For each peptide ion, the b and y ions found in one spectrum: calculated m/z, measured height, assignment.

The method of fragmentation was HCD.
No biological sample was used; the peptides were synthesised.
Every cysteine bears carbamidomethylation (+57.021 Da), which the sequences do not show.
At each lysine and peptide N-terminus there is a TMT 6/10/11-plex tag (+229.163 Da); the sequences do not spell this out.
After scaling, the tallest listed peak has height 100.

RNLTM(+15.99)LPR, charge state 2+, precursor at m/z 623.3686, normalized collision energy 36
175.119 100 = y_1+
272.172 76 = y_2+
357.727 8 = b_4++
385.256 38 = y_3+
386.271 68 = b_1+
431.244 35 = b_5++
487.786 22 = b_6++
500.314 57 = b_2+
532.291 4 = y_4+
613.398 11 = b_3+
633.339 8 = y_5+
714.446 11 = b_4+
746.423 10 = y_6+
860.466 25 = y_7+
861.481 22 = b_5+
974.565 21 = b_6+
1071.618 18 = b_7+

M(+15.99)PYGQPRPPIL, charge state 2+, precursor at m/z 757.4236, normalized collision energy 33
342.239 5 = y_3+
377.206 100 = b_1+
439.292 67 = y_4+
474.258 1 = b_2+
538.281 21 = b_7++
569.324 5 = y_10++
637.322 4 = b_3+
691.876 6 = b_10++
692.445 27 = y_6+
694.343 3 = b_4+
820.504 3 = y_7+
822.402 14 = b_5+
877.525 12 = y_8+
1040.589 4 = y_9+
1075.556 3 = b_7+
1137.641 98 = y_10+

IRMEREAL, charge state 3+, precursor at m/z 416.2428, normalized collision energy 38
132.102 100 = y_1+
203.139 26 = y_2+
250.181 60 = b_2++
315.702 11 = b_3++
343.254 54 = b_1+
380.223 54 = b_4++
452.737 34 = y_7++
488.283 40 = y_4+
522.795 6 = b_6++
617.325 34 = y_5+
748.366 37 = y_6+
759.438 11 = b_4+

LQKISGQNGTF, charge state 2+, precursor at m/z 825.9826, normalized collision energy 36
166.086 23 = y_1+
267.134 7 = y_2+
343.254 52 = b_1+
471.313 54 = b_2+
514.847 22 = b_5++
543.358 31 = b_6++
607.387 66 = b_7++
664.409 100 = b_8++
692.919 72 = b_9++
743.443 45 = b_10++
828.571 39 = b_3+
941.655 24 = b_4+
1028.687 23 = b_5+
1085.708 26 = b_6+
1180.652 11 = y_9+
1213.767 15 = b_7+
1308.711 18 = y_10+

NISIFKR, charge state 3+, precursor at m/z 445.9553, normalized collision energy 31
175.119 95 = y_1+
266.692 6 = y_2++
340.226 8 = y_3++
344.213 30 = b_1+
396.768 6 = y_4++
457.297 45 = b_2+
496.826 17 = y_6++
532.377 2 = y_2+
544.329 72 = b_3+
581.373 100 = b_6++
657.413 33 = b_4+
679.445 4 = y_3+
792.529 2 = y_4+
804.482 10 = b_5+
879.561 5 = y_5+

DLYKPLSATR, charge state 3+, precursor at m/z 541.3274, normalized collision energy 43
175.119 86 = y_1+
276.167 9 = y_2+
345.197 83 = b_1+
347.204 8 = y_3+
434.236 14 = y_4+
458.281 47 = b_2+
489.805 100 = b_4++
501.319 11 = y_7++
538.331 5 = b_5++
547.320 8 = y_5+
582.851 11 = y_8++
594.873 21 = b_6++
621.345 30 = b_3+
638.389 55 = b_7++
639.393 48 = y_9++
644.373 71 = y_6+
673.908 12 = b_8++
724.432 15 = b_9++
978.602 2 = b_4+
1001.630 3 = y_7+
1164.694 2 = y_8+